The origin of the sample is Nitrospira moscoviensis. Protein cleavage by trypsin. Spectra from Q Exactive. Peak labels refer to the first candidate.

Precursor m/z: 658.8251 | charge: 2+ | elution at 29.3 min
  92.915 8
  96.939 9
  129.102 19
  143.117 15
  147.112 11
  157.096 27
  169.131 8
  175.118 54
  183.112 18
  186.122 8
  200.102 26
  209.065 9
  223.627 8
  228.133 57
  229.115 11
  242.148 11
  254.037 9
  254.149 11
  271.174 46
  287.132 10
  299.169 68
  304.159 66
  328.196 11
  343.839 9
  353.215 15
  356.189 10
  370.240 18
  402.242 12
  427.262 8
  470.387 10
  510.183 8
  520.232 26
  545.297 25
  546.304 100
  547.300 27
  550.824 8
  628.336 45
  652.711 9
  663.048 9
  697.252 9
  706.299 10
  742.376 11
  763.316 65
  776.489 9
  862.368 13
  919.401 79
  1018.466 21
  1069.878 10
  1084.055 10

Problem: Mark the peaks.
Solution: 175.118 y1 | 304.159 y2 | 520.232 y4 | 706.299 y6 | 763.316 y7 | 919.401 y9 | 1018.466 y10 | 157.096 b2 | 228.133 b3 | 299.169 b4 | 287.132 y2-NH3 | 129.102 a2 | 271.174 a4 | 200.102 internal-GAA | 242.148 internal-AAV

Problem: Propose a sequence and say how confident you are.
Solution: VGAAVGVGADTDER
Confidence in the match: probable

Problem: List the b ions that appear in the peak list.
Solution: b2, b3 and b4.

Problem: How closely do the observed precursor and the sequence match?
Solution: That is an error of -0.9 ppm, since the calculated m/z is 658.8257.